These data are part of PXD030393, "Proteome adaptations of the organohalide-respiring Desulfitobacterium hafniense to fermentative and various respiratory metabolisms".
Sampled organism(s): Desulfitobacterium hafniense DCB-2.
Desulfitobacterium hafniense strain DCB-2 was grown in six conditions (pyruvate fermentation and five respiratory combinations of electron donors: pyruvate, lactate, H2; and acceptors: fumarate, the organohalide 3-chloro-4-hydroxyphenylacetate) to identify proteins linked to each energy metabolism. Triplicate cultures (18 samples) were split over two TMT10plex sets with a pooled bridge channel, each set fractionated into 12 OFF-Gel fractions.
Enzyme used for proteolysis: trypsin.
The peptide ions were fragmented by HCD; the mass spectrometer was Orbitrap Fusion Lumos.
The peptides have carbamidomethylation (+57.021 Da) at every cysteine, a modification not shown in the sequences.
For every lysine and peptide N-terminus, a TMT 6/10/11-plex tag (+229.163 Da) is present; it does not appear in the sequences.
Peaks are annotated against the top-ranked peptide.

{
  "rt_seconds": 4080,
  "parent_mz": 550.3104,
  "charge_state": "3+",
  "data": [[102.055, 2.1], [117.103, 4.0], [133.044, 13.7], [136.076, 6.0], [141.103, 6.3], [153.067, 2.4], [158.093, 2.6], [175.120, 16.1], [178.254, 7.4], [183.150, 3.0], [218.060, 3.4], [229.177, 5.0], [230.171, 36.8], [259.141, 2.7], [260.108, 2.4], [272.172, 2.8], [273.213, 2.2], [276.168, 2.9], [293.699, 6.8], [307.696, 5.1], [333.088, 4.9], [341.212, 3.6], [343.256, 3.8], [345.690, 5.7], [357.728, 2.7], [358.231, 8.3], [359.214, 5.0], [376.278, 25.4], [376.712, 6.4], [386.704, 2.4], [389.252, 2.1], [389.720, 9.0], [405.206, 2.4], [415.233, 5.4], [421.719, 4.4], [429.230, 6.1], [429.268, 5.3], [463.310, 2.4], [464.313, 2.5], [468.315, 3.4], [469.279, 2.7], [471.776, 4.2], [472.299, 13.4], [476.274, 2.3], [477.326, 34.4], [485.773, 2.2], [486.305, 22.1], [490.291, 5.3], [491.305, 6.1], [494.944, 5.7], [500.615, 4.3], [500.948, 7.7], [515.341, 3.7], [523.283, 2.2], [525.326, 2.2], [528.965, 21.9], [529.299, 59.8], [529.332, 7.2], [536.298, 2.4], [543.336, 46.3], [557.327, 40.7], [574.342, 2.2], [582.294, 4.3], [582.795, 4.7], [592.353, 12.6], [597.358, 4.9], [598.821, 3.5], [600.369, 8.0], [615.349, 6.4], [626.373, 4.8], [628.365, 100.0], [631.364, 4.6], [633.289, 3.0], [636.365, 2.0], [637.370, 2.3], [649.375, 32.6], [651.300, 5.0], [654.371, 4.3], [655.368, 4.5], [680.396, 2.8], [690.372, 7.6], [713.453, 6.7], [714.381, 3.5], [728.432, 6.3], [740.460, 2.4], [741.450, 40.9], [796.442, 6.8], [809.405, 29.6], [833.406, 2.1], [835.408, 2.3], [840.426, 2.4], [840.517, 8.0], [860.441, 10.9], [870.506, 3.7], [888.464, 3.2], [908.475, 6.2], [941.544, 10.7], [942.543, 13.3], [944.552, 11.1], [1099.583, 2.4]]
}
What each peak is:
  376.278 y1 +K
  477.326 y2 +T
  592.353 y3 +D
  649.375 y4 +G
  809.405 y5 +C
  405.206 y5(2+)
  908.475 y6 +V
  358.231 b1 +Q
  429.268 b2 +A
  557.327 b4 +GA
  628.365 b5 +A
  741.450 b6 +I
  840.517 b7 +V
  574.342 y3-H2O
  631.364 y4-H2O
  529.332 a4
  600.369 a5
  713.453 a6
  333.088 int CGD
  133.044 C(cam) immonium
  230.171 tag ion
Interpretation: QAGAAIVCGDTK
Certainty: confident, 99%
Close rivals: none found
Mods: only the fixed ones | Molecular formula: C64[13C]8H123N17[15N]2O22S | Calculated monoisotopic mass: 1647.9020 Da | Explained intensity: 46% | Backbone bonds with an ion: 10 of 11 | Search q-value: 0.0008 | Protein: Hydrogenase expression/formation protein HypE (Dhaf_3633, B8FQW3) | Species: Desulfitobacterium hafniense | Neutral mass: 1647.909 Da | Order not shown by the fragments: G3-A4